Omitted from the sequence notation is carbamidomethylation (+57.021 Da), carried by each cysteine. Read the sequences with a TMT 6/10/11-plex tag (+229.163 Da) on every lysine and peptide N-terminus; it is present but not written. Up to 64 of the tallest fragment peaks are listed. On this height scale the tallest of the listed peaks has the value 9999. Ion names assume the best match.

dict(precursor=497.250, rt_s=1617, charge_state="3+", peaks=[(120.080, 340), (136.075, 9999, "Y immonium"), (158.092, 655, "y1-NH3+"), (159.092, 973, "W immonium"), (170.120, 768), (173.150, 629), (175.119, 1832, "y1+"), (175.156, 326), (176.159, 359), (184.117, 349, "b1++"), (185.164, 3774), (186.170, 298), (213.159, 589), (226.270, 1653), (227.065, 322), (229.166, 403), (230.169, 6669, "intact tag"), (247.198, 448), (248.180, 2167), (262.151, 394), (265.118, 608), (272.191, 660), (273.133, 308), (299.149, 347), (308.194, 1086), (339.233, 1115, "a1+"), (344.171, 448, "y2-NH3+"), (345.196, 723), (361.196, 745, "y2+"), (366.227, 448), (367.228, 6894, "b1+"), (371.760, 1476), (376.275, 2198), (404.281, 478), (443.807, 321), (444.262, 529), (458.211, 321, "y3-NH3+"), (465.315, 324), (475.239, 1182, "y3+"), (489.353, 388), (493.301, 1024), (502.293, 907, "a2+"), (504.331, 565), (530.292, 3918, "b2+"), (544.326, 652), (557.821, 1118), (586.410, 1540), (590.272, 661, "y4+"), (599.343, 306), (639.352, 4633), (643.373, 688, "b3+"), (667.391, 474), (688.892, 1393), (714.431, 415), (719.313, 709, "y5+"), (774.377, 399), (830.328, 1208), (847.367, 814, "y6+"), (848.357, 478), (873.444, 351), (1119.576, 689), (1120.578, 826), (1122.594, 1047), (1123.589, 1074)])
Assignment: HYIQEDNWR 99%
Molecular formula: C64[13C]4H97N18[15N]O19
Share of listed intensity explained: 49%
Cleavages seen: 8 of 8
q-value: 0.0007
Protein match: Ubiquitin carboxyl-terminal hydrolase 28 (USP28, Q96RU2)
Location: 679-687
Taxon: Homo sapiens
Neutral mass: 1488.728 Da
Order not shown by the fragments: none

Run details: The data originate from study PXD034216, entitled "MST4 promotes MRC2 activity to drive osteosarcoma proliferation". In terms of species, the sample is from Homo sapiens. Sample details: strain: SaOS-2; material: osteosarcoma cells; tmt mix: MST4 overexpression and empty vector control, three replicates each. Digestion: trypsin. Fragment spectra were generated by HCD and measured on Orbitrap Fusion.